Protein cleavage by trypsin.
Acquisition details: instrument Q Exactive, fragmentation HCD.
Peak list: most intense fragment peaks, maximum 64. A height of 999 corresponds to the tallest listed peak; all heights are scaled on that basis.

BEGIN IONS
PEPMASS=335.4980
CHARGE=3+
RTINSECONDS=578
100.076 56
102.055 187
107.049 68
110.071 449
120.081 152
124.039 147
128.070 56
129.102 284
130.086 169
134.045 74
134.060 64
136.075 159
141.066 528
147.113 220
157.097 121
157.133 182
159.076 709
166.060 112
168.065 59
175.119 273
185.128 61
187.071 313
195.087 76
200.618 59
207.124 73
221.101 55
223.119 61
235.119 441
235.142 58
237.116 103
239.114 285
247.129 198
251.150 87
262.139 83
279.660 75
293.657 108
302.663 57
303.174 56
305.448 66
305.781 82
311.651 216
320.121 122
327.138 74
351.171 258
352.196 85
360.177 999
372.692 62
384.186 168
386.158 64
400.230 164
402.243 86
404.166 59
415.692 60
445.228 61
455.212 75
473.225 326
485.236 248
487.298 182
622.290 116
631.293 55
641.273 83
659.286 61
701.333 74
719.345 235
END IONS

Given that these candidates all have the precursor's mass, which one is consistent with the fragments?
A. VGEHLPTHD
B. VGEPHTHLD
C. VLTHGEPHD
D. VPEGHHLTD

B
b and y ions matched in the spectrum: 4 for A, 9 for B, 1 for C and 4 for D.

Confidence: 99%
Assignments: 134.05 y1, 247.13 y2, 384.19 y3, 485.24 y4, 622.29 y5, 311.65 y5^2, 719.35 y6, 360.18 y6^2, 157.10 b2, 701.33 y6-18, 351.17 y6-18^2, 415.69 y7-18^2, 129.10 a2, 352.20 int THL, 473.23 int PHTH, 102.06 imm. E, 110.07 imm. H